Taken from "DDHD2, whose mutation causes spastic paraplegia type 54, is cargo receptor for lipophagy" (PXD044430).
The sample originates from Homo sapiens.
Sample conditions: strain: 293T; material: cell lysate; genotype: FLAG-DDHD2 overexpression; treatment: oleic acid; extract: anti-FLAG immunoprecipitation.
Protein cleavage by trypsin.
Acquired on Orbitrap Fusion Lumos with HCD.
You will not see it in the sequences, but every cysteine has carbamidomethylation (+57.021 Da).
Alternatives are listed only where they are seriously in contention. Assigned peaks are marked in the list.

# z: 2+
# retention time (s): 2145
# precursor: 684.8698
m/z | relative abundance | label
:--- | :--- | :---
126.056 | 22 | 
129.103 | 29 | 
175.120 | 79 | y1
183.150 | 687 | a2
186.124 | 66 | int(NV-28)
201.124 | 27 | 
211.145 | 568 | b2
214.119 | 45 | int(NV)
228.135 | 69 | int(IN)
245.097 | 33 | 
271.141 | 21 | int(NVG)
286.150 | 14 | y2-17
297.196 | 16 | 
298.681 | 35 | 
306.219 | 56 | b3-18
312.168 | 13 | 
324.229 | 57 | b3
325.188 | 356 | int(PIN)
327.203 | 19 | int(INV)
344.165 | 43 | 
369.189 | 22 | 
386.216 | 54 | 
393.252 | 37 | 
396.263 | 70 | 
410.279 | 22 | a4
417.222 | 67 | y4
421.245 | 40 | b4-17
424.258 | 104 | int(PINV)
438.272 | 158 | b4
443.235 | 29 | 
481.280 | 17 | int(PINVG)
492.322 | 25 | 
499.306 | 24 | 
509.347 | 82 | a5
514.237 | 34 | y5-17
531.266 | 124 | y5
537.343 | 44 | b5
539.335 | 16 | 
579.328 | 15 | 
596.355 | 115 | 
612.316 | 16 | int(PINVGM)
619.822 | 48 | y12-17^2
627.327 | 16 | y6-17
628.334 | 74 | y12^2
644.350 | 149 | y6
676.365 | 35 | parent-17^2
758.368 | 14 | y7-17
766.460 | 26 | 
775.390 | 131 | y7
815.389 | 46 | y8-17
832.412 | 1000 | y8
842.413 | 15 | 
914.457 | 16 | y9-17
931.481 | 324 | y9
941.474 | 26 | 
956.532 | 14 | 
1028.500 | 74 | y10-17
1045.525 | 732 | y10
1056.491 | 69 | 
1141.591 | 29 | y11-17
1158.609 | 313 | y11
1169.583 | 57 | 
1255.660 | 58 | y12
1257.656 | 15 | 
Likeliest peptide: LPINVGMLNGGQR
P(correct): 0.90
Modifications: none | Elemental formula: C58H101N19O17S | Error: -6.8 ppm | Backbone bonds with an ion: 10 of 12 | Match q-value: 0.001 | From protein: Triacylglycerol hydrolase DDHD2 (DDHD2, O94830) | Location: 646-658 | Species: Homo sapiens | Neutral mass: 1367.725 Da | Order taken from the database: G10-Q12